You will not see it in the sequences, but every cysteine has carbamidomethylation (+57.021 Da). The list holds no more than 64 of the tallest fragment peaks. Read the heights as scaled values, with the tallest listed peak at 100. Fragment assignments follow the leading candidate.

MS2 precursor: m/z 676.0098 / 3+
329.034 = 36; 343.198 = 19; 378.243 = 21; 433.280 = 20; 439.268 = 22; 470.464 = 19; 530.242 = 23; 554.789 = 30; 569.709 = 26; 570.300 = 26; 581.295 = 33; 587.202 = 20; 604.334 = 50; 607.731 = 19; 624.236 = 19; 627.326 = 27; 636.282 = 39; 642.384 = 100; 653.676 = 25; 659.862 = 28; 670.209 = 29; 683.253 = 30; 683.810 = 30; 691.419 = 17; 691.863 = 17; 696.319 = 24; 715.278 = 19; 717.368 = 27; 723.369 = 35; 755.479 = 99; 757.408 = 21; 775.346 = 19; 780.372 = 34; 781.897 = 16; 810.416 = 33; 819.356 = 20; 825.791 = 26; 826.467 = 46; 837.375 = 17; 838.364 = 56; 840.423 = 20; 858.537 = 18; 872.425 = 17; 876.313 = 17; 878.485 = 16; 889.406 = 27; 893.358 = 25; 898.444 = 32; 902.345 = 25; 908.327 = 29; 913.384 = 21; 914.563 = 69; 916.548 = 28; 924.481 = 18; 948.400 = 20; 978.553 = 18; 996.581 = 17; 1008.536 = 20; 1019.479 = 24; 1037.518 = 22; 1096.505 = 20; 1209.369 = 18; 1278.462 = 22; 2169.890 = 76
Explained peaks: 642.384: y6, 755.479: y7, 378.243: y7^2, 837.375: b8, 723.369: y14-NH3^2, 780.372: y15-H2O^2, 819.356: b8-H2O
Hits:
* ITYAN(+0.98)GDTFEGTIGPDLLK | very low, 30%
Measured neutral mass: 2025.008 Da

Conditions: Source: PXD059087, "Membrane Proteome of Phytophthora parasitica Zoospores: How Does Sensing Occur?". The sample is from Phytophthora nicotianae. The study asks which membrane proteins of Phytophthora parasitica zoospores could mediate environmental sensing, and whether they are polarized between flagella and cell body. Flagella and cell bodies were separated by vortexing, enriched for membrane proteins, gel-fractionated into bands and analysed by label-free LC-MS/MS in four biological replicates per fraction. The protease used was trypsin. What were the spectra measured on? timsTOF Pro.